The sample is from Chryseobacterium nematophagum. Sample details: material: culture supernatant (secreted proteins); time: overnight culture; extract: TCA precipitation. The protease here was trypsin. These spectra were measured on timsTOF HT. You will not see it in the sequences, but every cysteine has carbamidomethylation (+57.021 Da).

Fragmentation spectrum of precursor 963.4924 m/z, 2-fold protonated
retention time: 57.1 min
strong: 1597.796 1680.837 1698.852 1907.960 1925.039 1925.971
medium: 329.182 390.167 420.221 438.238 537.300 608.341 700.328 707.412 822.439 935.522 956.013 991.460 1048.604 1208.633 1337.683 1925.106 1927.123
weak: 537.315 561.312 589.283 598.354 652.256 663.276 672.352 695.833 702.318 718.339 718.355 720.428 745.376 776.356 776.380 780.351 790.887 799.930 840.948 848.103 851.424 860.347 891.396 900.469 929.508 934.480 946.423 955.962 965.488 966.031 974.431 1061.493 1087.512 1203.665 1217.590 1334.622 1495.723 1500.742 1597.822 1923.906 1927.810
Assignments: 438.24 -> y(3), 537.30 -> y(4), 608.34 -> y(5), 707.41 -> y(6), 822.44 -> y(7), 935.52 -> y(8), 1048.60 -> y(9), 1208.63 -> y(10), 1337.68 -> y(11), 1500.74 -> y(12), 1597.80 -> y(13), 1698.85 -> y(14), 329.18 -> b(3), 718.34 -> b(6), 991.46 -> b(8), 790.89 -> y(13)-17^2, 1680.84 -> y(14)-18, 700.33 -> b(6)-18, 974.43 -> b(8)-17, 1087.51 -> b(9)-17, 1925.97 -> p, 390.17 -> int(PYE)
Peptide candidates:
1. LNTPYECILDVAVQYK (prob. 99%)
Elemental formula: C87H136N20O27S
Mass error: +5.1 ppm
Bond coverage: 12 of 15
Protein match: Peptidase M14 (D1632_11785, A0A3M7L9T9)
Protein's organism: Chryseobacterium nematophagum
Precursor neutral mass: 1924.970 Da